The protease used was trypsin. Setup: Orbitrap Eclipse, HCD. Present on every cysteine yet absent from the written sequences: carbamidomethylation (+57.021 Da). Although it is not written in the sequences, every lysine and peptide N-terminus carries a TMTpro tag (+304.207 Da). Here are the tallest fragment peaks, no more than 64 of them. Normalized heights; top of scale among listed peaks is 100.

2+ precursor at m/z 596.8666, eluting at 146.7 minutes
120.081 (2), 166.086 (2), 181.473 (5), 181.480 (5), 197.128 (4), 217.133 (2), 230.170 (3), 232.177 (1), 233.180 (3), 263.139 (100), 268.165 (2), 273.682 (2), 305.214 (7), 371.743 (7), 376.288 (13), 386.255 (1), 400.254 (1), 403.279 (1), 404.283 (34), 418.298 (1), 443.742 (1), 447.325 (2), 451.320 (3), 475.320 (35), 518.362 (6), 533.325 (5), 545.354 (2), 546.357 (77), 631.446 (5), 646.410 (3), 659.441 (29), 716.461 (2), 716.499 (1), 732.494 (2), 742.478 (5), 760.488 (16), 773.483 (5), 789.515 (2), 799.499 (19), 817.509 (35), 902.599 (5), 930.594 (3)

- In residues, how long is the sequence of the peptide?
  9 residues long.

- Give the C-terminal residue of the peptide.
  It is phenylalanine (F).

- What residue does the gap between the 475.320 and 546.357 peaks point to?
  Peak-to-peak difference 71.037; matches alanine (A), residue mass 71.037.

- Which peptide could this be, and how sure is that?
  VAALTGLPF
How sure: 99%

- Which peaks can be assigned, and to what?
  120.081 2 F immonium
166.086 2 y(1)+
181.473 5 unknown
181.480 5 unknown
197.128 4 unknown
217.133 2 unknown
230.170 3 unknown
232.177 1 unknown
233.180 3 unknown
263.139 100 y(2)+
268.165 2 internal-GLP
273.682 2 unknown
305.214 7 tag ion
371.743 7 unknown
376.288 13 a(1)+
386.255 1 unknown
400.254 1 unknown
403.279 1 unknown
404.283 34 b(1)+
418.298 1 unknown
443.742 1 unknown
447.325 2 a(2)+
451.320 3 unknown
475.320 35 b(2)+
518.362 6 a(3)+
533.325 5 unknown
545.354 2 unknown
546.357 77 b(3)+
631.446 5 a(4)+
646.410 3 unknown
659.441 29 b(4)+
716.461 2 unknown
716.499 1 unknown
732.494 2 a(5)+
742.478 5 b(5)-H2O+
760.488 16 b(5)+
773.483 5 unknown
789.515 2 a(6)+
799.499 19 b(6)-H2O+
817.509 35 b(6)+
902.599 5 a(7)+
930.594 3 b(7)+

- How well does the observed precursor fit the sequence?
  Using the theoretical m/z of 596.8667, one obtains an error of -0.1 ppm.

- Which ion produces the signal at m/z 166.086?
  The peak at m/z 166.086 is the ion y(1)+, which here means the last residue (F), charge 1+.